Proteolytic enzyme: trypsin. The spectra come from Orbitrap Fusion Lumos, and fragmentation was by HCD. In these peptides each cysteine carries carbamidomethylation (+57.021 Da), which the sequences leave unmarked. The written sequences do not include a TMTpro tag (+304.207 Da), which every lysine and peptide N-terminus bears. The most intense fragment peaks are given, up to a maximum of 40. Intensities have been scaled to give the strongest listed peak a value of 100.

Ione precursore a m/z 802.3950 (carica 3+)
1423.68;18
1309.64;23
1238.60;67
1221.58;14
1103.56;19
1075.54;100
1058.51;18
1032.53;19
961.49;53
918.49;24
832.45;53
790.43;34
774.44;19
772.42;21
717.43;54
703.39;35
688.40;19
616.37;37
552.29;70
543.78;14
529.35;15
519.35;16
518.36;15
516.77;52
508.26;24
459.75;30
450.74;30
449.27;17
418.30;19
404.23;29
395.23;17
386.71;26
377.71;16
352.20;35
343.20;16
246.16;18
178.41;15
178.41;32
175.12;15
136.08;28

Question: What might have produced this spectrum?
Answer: IM(ox)DSSQNAYNEDTSALVAR
Probability correct: 99%
Close rivals: nothing close

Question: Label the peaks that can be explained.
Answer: y_1 +R at 175.12 | y_2 +A at 246.16 | y_5 +ALV at 529.35 | y_7 +TS at 717.43 | y_8 +D at 832.45 | y_9 +E at 961.49 | y_10 +N at 1075.54 | y_11 +Y at 1238.60 | y_12 +A at 1309.64 | y_13 +N at 1423.68 | b_1 +I at 418.30 | y_10-NH3 at 1058.51 | y_11-NH3 at 1221.58 | b_4-CH4SO at 703.39 | b_5-CH4SO at 790.43 | b_6-CH4SO at 918.49 | b_7-CH4SO at 1032.53 | b_8-CH4SO at 1103.56 | imm(Y) at 136.08

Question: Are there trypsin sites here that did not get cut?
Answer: Missed sites: 0.